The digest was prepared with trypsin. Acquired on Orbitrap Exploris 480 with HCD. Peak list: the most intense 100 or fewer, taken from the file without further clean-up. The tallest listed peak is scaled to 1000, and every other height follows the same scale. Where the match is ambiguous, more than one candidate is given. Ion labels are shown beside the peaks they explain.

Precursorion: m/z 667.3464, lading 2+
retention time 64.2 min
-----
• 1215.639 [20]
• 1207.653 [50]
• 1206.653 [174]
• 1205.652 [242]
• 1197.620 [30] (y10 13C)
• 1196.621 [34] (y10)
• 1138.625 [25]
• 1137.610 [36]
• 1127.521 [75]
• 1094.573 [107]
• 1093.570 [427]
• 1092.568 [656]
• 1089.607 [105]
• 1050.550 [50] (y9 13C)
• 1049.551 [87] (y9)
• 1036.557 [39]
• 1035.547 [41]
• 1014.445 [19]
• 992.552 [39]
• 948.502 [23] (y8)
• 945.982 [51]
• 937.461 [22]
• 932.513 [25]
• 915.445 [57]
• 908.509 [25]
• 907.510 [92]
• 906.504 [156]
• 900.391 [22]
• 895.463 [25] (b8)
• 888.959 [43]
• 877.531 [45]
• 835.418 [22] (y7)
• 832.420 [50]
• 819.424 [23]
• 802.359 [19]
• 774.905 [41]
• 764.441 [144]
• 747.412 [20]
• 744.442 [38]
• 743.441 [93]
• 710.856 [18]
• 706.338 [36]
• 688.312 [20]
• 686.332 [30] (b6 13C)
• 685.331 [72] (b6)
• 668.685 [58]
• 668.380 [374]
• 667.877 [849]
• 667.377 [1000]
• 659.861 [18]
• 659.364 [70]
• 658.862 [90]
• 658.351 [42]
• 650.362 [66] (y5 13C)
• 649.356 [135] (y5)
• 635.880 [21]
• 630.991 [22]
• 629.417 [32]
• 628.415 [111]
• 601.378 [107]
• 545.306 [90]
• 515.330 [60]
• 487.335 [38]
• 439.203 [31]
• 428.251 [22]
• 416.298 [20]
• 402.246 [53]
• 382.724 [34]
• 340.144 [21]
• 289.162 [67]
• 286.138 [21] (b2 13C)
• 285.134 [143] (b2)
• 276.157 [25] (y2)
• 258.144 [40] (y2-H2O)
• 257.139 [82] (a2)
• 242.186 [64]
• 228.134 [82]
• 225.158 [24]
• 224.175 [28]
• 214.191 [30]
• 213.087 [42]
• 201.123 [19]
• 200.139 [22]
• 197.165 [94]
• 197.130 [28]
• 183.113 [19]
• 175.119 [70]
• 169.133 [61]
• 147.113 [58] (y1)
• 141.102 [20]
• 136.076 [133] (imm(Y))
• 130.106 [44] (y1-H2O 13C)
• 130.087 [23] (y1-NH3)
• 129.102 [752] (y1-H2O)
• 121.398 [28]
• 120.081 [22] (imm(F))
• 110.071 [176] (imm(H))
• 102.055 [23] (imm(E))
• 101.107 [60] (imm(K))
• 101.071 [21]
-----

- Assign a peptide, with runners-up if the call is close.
  HFTIADPLYEK (0.99)
Probable second peptide in the scan: KIGEYDIIIGGR, charge 2, m/z 667.38; its peaks: y1 at 175.12 | b2 at 242.19 | y3 at 289.16 | y4 at 402.25 | b4 at 428.25 | y5 at 515.33 | y6 at 628.42 | b6 at 706.34 | y7 at 743.44 | b7 at 819.42 | y8 at 906.50 | b8 at 932.51 | y9 at 1035.55 | y10 at 1092.57 | y11 at 1205.65